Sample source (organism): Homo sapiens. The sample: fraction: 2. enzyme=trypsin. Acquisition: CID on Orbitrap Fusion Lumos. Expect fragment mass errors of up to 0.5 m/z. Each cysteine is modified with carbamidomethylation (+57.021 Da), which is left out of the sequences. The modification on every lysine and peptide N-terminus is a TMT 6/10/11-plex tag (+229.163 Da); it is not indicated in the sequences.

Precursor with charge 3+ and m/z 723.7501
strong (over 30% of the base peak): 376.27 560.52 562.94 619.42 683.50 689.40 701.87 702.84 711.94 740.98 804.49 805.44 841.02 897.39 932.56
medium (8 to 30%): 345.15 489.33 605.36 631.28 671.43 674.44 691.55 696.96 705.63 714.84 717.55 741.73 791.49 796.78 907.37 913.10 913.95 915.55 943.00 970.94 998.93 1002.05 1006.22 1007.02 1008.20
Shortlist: {"DKGYTTLQDEAIK": 0.99}
Modified residues: only the fixed ones
Elemental formula: C88[13C]12H164N19[15N]3O30
Calculated monoisotopic mass: 2168.2297 Da
Precursor error: -0.6 ppm
Cleavages seen: 8 of 12
Source protein: Unconventional myosin-X (MYO10, Q9HD67)
Species: Homo sapiens
Fragment ions:
- 345.15: b1
- 376.27: y1
- 489.33: y2
- 560.52: y3
- 562.94: b6(2+)
- 619.42: b7(2+)
- 671.43: y4-H2O
- 674.44: a2 or b8-H2O(2+)
- 683.50: b8(2+)
- 689.40: y4
- 696.96: y10-H2O(2+)
- 740.98: b9(2+)
- 804.49: y5
- 841.02: b11(2+)
- 897.39: b12(2+)
- 913.10: y12(2+)
- 915.55: y6-NH3
- 932.56: y6